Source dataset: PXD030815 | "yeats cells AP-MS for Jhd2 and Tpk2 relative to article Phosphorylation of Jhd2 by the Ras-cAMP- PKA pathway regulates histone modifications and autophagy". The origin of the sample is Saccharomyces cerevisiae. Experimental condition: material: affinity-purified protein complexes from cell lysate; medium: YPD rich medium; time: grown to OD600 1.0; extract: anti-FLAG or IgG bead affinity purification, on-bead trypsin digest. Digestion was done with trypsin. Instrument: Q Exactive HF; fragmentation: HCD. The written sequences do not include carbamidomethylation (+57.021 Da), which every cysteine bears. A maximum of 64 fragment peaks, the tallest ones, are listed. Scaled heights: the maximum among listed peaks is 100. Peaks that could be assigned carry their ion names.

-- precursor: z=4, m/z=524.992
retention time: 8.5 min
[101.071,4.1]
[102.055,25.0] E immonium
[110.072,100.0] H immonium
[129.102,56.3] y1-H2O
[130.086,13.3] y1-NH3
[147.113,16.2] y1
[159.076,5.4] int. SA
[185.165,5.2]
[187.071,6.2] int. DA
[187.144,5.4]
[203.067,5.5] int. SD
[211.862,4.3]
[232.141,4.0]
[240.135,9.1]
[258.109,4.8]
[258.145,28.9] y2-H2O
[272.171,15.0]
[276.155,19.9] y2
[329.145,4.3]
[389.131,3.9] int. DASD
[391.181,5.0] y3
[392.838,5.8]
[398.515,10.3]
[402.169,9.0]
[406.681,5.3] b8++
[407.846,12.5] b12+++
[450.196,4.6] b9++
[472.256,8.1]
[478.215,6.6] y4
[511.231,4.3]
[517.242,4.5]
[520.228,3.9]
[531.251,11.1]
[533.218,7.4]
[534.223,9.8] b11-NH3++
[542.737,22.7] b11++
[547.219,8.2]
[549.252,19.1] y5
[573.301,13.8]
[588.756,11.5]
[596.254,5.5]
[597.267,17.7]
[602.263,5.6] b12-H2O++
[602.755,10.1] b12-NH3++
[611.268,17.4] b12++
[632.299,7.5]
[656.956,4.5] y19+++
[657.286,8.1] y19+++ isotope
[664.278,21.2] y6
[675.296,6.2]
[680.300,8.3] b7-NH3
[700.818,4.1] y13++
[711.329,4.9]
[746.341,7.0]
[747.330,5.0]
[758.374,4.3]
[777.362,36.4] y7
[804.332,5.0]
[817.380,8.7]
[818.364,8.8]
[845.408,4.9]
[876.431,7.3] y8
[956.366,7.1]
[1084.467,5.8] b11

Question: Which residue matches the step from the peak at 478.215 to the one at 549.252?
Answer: The interval measures 71.037 and matches alanine (A), residue mass 71.037.

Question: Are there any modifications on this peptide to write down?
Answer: Nope.

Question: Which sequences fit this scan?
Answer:
  KSDTAGHDSANHVIDASDEK - 0.99

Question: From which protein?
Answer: Kelch repeat-containing protein 1 (KEL1, P38853), residues 726 to 745.

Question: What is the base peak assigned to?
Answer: m/z 110.072 is identified as H immonium, representing the immonium ion of histidine.

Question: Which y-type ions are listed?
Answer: y1, y2, y3, y4, y5, y6, y7, y8, y13 and y19.